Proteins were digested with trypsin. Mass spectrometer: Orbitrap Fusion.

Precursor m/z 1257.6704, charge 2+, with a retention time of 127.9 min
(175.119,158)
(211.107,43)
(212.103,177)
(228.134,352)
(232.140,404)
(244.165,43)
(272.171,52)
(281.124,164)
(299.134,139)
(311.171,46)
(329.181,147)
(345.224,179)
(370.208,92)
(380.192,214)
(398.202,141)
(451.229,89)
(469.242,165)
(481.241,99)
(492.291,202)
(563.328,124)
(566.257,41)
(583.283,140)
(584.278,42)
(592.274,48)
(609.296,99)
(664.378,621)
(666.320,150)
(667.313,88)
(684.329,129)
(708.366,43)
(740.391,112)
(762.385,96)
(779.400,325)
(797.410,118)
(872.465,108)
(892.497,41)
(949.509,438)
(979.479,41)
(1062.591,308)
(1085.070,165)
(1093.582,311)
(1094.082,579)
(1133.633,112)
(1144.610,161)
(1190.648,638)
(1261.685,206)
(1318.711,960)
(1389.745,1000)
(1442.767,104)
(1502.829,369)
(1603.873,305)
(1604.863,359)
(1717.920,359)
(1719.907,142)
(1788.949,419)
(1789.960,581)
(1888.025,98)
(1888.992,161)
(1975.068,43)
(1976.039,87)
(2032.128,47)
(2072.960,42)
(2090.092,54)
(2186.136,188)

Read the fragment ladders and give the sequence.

Charge 2+ and m/z 1257.6704 put the neutral mass of the precursor at 2513.326 Da.

y ladder, read from the C-terminal end, beginning with water plus a proton (19.018):
y1 175.119: +156.101 = R
y2 232.140: +57.021 = G
y3 345.224: +113.084 = L/I
y4 492.291: +147.067 = F
y5 563.328: +71.037 = A
y6 664.378: +101.050 = T
y7 779.400: +115.022 = D
y9 949.509: +170.109 = a gap that may be A + V, or G + L/I (this step gives no order)
y10 1062.591: +113.082 = L/I
y11 1133.633: +71.042 = A
y12 1190.648: +57.015 = G
y13 1261.685: +71.037 = A
y14 1318.711: +57.026 = G
y15 1389.745: +71.034 = A
y16 1502.829: +113.084 = L/I
y17 1603.873: +101.044 = T
y18 1717.920: +114.047 = N
y19 1788.949: +71.029 = A
y20 1888.025: +99.076 = V
y21 1975.068: +87.043 = S
Final y -> MH+: 539.27 = a gap of unknown composition

b series read N-terminus first; origin at a proton (1.007):
b2 228.134: +227.127 = a gap that may be A + R, or L/I + N, or Q + V (this step gives no order)
b3 329.181: +101.047 = T
b(n) 797.410: +468.229 = a gap of unknown composition

From b 329.181, y 1975.068 and the neutral mass: 211.09 = a gap that may be N + P (this step gives no order)

Together the steps give [227.127 Da]T[211.09 Da]SVANTLAGAGAL[170.109 Da]DTAFLGR, with each open stretch written as its mass. L is written for L/I.

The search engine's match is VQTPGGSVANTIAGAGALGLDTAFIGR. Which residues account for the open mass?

227.127 Da is VQ, whose residues add up to 227.127.
211.09 Da is PGG, whose residues add up to 211.096.
170.109 Da is GL, whose residues add up to 170.106.
Calculated mass 2513.324 Da; observed 2513.326 Da.

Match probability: 0.99
Peaks accounted for: 175.119 y1+, 232.140 y2+, 345.224 y3+, 492.291 y4+, 563.328 y5+, 664.378 y6+, 779.400 y7+, 949.509 y9+, 1062.591 y10+, 1133.633 y11+, 1190.648 y12+, 1261.685 y13+, 1318.711 y14+, 1389.745 y15+, 1502.829 y16+, 1603.873 y17+, 1717.920 y18+, 1788.949 y19+, 1888.025 y20+, 1975.068 y21+, 2186.136 y24+, 1093.582 y24++, 228.134 b2+, 329.181 b3+, 797.410 b9+, 762.385 y7-NH3+, 1085.070 y24-NH3++, 211.107 b2-NH3+, 311.171 b3-H2O+, 609.296 b7-H2O+, 708.366 b8-H2O+, 212.103 internal-PGG, 299.134 internal-PGGS, 398.202 internal-PGGSV, 469.242 internal-PGGSVA, 1094.082 y24++ M+1, 1789.960 y19+ M+1